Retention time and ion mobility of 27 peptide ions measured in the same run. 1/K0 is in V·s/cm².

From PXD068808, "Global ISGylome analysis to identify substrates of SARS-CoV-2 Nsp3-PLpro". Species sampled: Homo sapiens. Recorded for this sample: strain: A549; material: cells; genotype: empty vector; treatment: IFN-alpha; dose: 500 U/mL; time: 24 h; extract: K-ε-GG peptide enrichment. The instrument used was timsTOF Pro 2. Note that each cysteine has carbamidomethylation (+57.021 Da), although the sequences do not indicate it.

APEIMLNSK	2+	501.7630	28.2	0.801
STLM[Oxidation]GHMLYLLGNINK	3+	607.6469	42.3	0.805
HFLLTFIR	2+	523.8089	40.9	0.846
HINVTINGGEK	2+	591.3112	22.4	0.863
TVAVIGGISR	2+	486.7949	30.0	0.814
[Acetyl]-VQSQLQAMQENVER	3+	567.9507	27.2	0.784
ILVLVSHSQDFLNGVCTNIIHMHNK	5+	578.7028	43.2	0.822
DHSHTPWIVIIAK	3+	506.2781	38.0	0.766
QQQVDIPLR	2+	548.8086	30.3	0.837
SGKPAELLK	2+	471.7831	20.9	0.831
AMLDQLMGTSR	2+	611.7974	37.3	0.861
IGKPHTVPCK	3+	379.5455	15.1	0.731
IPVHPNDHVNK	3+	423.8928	17.2	0.718
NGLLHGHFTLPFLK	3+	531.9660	41.9	0.831
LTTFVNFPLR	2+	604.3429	43.4	0.865
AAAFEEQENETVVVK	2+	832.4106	29.6	1.038
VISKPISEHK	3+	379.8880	15.4	0.720
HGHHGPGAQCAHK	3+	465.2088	11.9	0.727
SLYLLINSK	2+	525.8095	38.9	0.833
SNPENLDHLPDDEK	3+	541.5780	25.5	0.735
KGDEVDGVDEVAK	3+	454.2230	22.0	0.724
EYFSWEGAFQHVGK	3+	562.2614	40.4	0.818
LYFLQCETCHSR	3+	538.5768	32.0	0.780
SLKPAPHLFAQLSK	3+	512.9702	30.8	0.799
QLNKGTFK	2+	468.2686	19.5	0.791
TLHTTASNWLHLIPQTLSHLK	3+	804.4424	44.6	0.998
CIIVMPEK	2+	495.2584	32.0	0.799